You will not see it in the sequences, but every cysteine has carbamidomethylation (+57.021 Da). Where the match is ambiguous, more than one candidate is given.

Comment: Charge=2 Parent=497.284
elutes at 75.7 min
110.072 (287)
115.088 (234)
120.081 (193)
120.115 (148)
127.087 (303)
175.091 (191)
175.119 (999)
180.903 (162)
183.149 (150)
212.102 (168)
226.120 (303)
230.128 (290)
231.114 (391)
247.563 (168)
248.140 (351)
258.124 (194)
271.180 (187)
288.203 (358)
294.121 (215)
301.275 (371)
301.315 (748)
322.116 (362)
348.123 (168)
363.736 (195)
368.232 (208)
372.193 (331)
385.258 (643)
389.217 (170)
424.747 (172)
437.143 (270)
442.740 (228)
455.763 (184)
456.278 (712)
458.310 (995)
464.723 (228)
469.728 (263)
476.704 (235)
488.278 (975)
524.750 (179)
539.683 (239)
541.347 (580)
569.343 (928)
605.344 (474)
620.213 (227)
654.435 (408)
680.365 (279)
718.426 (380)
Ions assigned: 175.119 (y1); 288.203 (y2); 458.310 (y4); 605.344 (y5); 718.426 (y6); 389.217 (b3); 271.180 (y2-NH3); 541.347 (y5-CH4SO); 258.124 (b2-H2O); 372.193 (b3-NH3); 248.140 (a2); 488.278 (prec-H2O++); 120.081 (Imm-F)
Sequence: QFLM(ox)GLLR, probability 0.99
Modifications: oxidation on M4
Calculated mass: 992.5477 Da
Intensity explained: 38%
Bond coverage: 5 of 7
Measured neutral mass: 992.553 Da
Stretches of unproven order: Q1-F2, G5-L6

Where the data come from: The material is from Homo sapiens. Conditions of this sample: material: articular cartilage; clinical group: normal (Collins grade 0-1); treatment: no treatment; time: 21 days culture; medium: low-glucose phenol red-free DMEM. The enzyme used for digestion was trypsin. Which instrument and fragmentation? Q Exactive HF-X and HCD.